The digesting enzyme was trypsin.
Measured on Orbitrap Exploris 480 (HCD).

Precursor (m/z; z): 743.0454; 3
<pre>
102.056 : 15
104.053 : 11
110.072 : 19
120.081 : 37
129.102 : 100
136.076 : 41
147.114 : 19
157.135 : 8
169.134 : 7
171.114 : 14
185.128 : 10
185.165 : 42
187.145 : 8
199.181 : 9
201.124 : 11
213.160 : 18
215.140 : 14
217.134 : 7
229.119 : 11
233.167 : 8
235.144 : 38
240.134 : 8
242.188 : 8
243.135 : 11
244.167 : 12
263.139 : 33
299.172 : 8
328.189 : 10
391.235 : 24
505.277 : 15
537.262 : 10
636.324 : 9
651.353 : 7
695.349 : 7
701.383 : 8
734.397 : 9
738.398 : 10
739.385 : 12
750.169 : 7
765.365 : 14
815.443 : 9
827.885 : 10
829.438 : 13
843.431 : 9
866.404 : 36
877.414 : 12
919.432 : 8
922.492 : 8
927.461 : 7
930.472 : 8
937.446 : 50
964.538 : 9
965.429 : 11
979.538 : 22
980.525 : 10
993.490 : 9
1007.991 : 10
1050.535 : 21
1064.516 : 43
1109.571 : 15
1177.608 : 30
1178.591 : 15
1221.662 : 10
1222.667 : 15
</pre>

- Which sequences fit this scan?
  LVDYMDKGAAIIATEMNPFK
Match confidence: confident, 99%

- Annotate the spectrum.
  Imm-E (102.056) | Imm-M (104.053) | Imm-F (120.081) | y1-H2O (129.102) | Imm-Y (136.076) | y1 (147.114) | int(AI-CO) (157.135) | int(AI) (185.128) | a2 (185.165) | b2 (213.160) | b3 (328.189) | y3 (391.235) | y4 (505.277) | y5 (636.324) | y6 (765.365) | y7 (866.404) | y8-H2O (919.432) | y8 (937.446) | b9 (993.490) | y18++ (1007.991) | y9 (1050.535) | b10 (1064.516) | b11 (1177.608)

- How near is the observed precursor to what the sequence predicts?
  Since the calculated m/z is 743.0428, the error works out to +3.5 ppm.

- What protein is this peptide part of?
  Large ribosomal subunit protein uL10 (rpl10, Q6M0L1, Methanococcus maripaludis), residues 84 to 103.